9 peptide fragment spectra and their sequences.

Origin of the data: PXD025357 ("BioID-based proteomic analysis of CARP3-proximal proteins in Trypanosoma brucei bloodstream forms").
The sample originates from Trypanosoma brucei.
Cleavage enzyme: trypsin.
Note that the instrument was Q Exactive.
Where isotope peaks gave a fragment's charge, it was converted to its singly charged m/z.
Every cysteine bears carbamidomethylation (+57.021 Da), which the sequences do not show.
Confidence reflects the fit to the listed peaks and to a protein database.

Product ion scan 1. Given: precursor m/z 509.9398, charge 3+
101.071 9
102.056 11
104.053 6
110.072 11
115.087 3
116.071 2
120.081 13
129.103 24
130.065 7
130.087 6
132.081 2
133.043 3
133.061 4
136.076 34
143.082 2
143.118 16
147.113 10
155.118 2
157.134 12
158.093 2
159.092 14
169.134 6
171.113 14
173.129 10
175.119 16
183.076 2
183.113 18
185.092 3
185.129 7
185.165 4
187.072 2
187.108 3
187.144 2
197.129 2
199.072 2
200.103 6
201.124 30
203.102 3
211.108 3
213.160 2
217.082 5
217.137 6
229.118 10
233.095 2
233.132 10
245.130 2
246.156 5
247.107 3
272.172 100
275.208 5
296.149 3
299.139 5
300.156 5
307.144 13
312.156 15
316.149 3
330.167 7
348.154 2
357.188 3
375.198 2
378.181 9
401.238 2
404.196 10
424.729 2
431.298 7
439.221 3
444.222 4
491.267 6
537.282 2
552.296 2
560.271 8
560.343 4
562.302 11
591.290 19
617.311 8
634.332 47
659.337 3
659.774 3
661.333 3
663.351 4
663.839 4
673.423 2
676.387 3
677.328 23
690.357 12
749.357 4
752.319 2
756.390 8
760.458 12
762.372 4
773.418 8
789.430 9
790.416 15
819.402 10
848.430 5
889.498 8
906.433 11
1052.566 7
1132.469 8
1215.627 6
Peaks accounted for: 147.113 = y1 +K, 275.208 = y2 +K, 431.298 = y4 +GV, 560.343 = y5 +E, 673.423 = y6 +I, 760.458 = y7 +S, 889.498 = y8 +E, 1052.566 = y9 +Y, 1215.627 = y10 +Y, 185.129 = b2 +LA, 129.103 = y1-18, 130.087 = y1-17, 663.839 = y11-17^2, 157.134 = a2, 101.071 = imm Q, 102.056 = imm E, 136.076 = imm Y
Best match: LAQYYESIEGVKK
Estimated confidence: confident
Mods: none | Chemical formula: C70H110N16O22 | Precursor neutral mass: 1526.798 Da

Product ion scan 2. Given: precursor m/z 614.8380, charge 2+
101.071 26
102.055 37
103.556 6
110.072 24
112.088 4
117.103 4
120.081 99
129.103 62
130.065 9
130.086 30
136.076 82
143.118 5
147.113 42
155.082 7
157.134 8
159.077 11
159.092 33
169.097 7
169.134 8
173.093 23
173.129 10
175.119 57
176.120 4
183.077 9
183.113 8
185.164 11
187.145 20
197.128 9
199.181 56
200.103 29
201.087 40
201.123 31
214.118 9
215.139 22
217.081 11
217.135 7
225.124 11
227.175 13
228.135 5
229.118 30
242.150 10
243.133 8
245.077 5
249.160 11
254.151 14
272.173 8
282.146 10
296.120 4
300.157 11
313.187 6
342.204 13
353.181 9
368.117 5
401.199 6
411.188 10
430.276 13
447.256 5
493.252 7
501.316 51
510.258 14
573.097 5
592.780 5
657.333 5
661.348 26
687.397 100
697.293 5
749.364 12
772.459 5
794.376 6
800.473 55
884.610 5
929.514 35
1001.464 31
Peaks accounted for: 175.119 = y1 +R, 430.276 = y4 +AAI, 501.316 = y5 +A, 687.397 = y6 +W, 800.473 = y7 +L, 929.514 = y8 +E, 201.087 = b2 +EA, 300.157 = b3 +V, 183.077 = b2-18, 282.146 = b3-18, 411.188 = b4-18, 102.055 = a1, 173.093 = a2, 214.118 = internal AAA, 342.204 = internal VEL, 112.088 = imm R-17, 159.092 = imm W
Best match: EAVELWAAAIR
Estimated confidence: confident
Mods: none | Chemical formula: C56H89N15O16 | Precursor neutral mass: 1227.661 Da

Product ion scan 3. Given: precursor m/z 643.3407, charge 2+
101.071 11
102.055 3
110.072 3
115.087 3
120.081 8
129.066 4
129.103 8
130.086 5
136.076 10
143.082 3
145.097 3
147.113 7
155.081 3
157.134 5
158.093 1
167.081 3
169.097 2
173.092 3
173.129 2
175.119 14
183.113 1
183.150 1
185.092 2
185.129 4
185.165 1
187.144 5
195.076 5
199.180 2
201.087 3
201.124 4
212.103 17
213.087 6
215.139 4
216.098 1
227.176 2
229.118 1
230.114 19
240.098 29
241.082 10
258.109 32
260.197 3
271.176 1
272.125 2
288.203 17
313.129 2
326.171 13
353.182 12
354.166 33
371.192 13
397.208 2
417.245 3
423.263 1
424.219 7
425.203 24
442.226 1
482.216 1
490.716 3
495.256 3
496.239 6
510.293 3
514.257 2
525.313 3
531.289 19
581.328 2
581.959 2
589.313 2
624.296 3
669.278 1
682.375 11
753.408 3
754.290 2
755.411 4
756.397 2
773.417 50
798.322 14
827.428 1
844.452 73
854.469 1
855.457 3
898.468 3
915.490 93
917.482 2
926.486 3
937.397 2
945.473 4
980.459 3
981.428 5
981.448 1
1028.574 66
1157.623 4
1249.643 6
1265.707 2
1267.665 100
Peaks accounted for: 175.119 = y1 +R, 288.203 = y2 +L, 417.245 = y3 +E, 531.289 = y4 +N, 773.417 = y6 +EL, 844.452 = y7 +A, 915.490 = y8 +A, 1028.574 = y9 +I, 1157.623 = y10 +E, 258.109 = b2 +QE, 371.192 = b3 +I, 442.226 = b4 +A, 158.093 = y1-17, 271.176 = y2-17, 514.257 = y4-17, 755.411 = y6-18, 827.428 = y7-17, 898.468 = y8-17, 240.098 = b2-18, 241.082 = b2-17, 353.182 = b3-18, 354.166 = b3-17, 424.219 = b4-18, 425.203 = b4-17, 495.256 = b5-18, 496.239 = b5-17, 624.296 = b6-18, 981.448 = b9-17, 101.071 = a1, 230.114 = a2, 115.087 = internal AA-28, 143.082 = internal AA, 157.134 = internal IA-28, 173.092 = internal AE-28, 185.129 = internal IA, 201.087 = internal AE, 272.125 = internal AAE, 102.055 = imm E
Best match: QEIAAELNELR
Estimated confidence: confident
Mods: none | Chemical formula: C54H92N16O20 | Precursor neutral mass: 1284.667 Da

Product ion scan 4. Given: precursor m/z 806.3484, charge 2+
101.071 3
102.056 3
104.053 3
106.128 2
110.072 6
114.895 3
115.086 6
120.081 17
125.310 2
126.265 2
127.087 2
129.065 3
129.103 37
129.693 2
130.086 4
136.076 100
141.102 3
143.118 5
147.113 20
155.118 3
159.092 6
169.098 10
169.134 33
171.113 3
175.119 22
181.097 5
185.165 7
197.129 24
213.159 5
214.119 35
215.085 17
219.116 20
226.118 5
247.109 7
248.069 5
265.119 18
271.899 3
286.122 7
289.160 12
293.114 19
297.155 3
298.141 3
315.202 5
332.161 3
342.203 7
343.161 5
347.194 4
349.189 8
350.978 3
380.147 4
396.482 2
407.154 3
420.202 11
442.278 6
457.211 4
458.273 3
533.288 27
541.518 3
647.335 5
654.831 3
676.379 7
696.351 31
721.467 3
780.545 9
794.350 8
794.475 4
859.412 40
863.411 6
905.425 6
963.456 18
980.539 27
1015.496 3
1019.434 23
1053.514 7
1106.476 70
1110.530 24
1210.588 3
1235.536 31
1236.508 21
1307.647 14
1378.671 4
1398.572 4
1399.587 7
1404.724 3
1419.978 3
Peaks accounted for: 175.119 = y1 +R, 289.160 = y2 +N, 420.202 = y3 +M, 533.288 = y4 +L, 696.351 = y5 +Y, 859.412 = y6 +Y, 1019.434 = y7 +C, 1106.476 = y8 +S, 1235.536 = y9 +E, 1398.572 = y10 +Y, 214.119 = b3 +GGV, 248.069 = internal SC, 265.119 = internal YE-28, 293.114 = internal YE, 380.147 = internal YES, 102.056 = imm E, 104.053 = imm M, 136.076 = imm Y, 1399.587 = y10+i
Best match: GGVYESCYYLMNR
Estimated confidence: confident
Mods: only the fixed ones | Chemical formula: C70H102N18O22S2 | Precursor neutral mass: 1610.682 Da

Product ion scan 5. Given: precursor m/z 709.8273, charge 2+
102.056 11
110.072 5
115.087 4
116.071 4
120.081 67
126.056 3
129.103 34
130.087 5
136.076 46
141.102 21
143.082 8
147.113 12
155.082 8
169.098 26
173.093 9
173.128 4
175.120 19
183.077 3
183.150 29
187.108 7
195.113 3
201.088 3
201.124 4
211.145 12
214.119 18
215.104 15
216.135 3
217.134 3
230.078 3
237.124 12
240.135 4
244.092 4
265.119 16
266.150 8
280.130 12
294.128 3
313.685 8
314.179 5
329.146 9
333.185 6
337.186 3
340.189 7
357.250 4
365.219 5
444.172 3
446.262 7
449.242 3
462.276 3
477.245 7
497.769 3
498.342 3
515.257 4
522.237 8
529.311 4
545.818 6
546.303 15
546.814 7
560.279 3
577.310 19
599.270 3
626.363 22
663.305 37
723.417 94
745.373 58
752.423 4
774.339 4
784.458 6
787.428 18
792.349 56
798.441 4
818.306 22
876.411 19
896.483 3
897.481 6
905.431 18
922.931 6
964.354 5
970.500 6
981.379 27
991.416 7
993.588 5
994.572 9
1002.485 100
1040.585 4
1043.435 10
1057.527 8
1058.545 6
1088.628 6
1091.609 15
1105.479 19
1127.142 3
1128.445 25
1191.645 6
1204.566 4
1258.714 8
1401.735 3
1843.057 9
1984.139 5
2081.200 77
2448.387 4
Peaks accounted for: 147.113 = y1 +K, 446.262 = y4 +LGE, 745.373 = y7 +PSD, 876.411 = y8 +M, 1105.479 = y10 +ND, 1204.566 = y11 +V, 215.104 = b2 +VD, 129.103 = y1-18, 130.087 = y1-17, 187.108 = a2, 102.056 = imm E
Best match: VDVNDMPSDLGEK
Estimated confidence: fairly confident
Mods: none | Chemical formula: C58H95N15O24S | Precursor neutral mass: 1417.640 Da

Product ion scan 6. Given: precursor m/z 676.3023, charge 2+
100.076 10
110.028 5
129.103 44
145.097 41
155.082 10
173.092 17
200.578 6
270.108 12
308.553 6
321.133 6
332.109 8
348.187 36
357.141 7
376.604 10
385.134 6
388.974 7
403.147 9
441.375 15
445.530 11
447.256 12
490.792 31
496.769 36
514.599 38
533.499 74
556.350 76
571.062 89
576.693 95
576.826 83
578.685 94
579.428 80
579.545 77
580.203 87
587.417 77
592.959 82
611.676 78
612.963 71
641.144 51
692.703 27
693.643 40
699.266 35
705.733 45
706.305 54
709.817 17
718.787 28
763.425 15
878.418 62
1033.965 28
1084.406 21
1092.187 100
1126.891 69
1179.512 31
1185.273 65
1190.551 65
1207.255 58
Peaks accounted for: 348.187 = y3 +SNK, 447.256 = y4 +V, 878.418 = y8, 1179.512 = y11 +DDA, 173.092 = b2 +AT, 403.147 = b4 +DD, 129.103 = y1-18, 155.082 = b2-18, 270.108 = b3-18, 385.134 = b4-18, 145.097 = a2
Best match: ATDDASQTDVSNK
Estimated confidence: fairly confident
Mods: none | Chemical formula: C52H86N16O26 | Precursor neutral mass: 1350.590 Da

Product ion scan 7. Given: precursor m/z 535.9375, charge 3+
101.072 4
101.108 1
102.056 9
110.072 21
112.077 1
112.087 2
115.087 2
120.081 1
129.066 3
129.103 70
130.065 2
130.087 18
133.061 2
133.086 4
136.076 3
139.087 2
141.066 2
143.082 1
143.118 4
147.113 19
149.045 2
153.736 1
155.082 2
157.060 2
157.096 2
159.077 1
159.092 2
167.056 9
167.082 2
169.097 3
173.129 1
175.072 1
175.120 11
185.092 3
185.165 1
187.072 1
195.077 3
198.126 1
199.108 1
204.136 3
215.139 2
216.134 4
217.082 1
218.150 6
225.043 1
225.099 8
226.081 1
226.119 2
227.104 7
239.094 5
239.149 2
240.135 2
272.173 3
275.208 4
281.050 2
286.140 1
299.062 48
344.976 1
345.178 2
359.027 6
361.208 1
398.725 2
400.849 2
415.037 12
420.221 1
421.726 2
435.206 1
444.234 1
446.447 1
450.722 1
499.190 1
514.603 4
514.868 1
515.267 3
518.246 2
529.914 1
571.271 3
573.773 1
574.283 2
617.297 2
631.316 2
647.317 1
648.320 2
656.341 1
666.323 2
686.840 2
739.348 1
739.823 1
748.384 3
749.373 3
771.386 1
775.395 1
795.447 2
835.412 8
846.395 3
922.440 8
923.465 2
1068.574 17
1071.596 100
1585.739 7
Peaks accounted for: 147.113 = y1 +K, 275.208 = y2 +K, 748.384 = y7, 835.412 = y8 +S, 922.440 = y9 +S, 631.316 = y12^2 +PEL, 216.134 = b2 +SK, 345.178 = b3 +E, 571.271 = b5 +PE, 286.140 = b5^2, 771.386 = b7 +LS, 129.103 = y1-18, 130.087 = y1-17, 574.283 = y11-17^2, 686.840 = y13-18^2, 198.126 = b2-18, 199.108 = b2-17, 101.108 = imm K, 102.056 = imm E
Best match: SKEPELSSSGDVDKK
Estimated confidence: fairly confident
Mods: none | Chemical formula: C66H112N18O28 | Precursor neutral mass: 1604.791 Da

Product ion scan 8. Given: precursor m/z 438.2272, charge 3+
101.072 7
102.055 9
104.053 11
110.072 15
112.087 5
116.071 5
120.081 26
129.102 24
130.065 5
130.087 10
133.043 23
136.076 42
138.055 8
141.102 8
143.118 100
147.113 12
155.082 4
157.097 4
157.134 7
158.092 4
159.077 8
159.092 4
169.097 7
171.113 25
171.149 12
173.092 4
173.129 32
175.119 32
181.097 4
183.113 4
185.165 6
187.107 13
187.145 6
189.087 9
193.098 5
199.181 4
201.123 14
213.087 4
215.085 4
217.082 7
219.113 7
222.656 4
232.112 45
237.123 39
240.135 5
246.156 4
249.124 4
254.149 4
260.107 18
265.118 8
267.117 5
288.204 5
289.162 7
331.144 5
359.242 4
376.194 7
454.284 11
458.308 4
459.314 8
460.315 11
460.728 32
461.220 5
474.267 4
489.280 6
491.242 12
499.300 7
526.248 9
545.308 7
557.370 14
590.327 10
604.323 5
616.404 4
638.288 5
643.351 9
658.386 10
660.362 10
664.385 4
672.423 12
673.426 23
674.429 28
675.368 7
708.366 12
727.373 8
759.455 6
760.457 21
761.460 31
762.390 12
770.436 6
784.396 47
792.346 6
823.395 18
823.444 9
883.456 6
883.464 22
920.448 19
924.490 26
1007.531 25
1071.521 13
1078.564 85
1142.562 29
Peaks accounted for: 147.113 = y1 +K, 727.373 = y7, 784.396 = y8 +G, 883.464 = y9 +V, 1142.562 = y11 +CV, 171.113 = b2 +GL, 331.144 = b3 +C, 129.102 = y1-18, 130.087 = y1-17, 143.118 = a2, 110.072 = imm H, 133.043 = imm C(cam)
Best match: GLCVVGSADHGLK
Estimated confidence: confident
Mods: only the fixed ones | Chemical formula: C55H93N17O18S | Precursor neutral mass: 1311.660 Da

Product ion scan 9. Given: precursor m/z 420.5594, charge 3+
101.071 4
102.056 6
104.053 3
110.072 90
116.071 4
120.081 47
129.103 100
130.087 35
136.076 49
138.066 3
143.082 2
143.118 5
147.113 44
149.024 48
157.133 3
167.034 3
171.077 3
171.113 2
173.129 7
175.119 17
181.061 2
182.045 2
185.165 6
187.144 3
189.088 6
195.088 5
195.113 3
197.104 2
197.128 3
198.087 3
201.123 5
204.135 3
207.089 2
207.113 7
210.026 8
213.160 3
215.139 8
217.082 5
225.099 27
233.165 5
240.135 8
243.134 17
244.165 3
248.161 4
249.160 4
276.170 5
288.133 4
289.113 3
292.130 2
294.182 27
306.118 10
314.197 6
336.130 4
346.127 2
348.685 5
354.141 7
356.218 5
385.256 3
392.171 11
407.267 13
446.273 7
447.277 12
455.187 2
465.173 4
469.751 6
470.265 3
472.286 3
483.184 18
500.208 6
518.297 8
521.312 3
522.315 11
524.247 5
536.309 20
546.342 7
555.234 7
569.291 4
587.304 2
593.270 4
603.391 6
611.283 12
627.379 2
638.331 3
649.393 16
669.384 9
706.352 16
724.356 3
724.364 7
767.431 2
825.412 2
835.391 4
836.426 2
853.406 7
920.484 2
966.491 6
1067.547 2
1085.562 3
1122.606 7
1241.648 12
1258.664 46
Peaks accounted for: 147.113 = y1 +K, 294.182 = y2 +F, 407.267 = y3 +L, 204.135 = y3^2, 536.309 = y4 +E, 649.393 = y5 +L, 1122.606 = y9, 225.099 = b2 +HS, 354.141 = b3 +E, 483.184 = b4 +E, 611.283 = b5 +K, 724.364 = b6 +L, 853.406 = b7 +E, 966.491 = b8 +L, 129.103 = y1-18, 130.087 = y1-17, 276.170 = y2-18, 518.297 = y4-18, 207.089 = b2-18, 336.130 = b3-18, 465.173 = b4-18, 593.270 = b5-18, 706.352 = b6-18, 835.391 = b7-18, 197.104 = a2, 455.187 = a4, 825.412 = a7, 189.088 = internal SE-28, 215.139 = internal LE-28, 217.082 = internal SE, 243.134 = internal LE, 346.127 = internal SEE, 356.218 = internal LEL, 102.056 = imm E, 110.072 = imm H, 120.081 = imm F
Best match: HSEEKLELFK
Estimated confidence: confident
Mods: none | Chemical formula: C57H90N14O18 | Precursor neutral mass: 1258.656 Da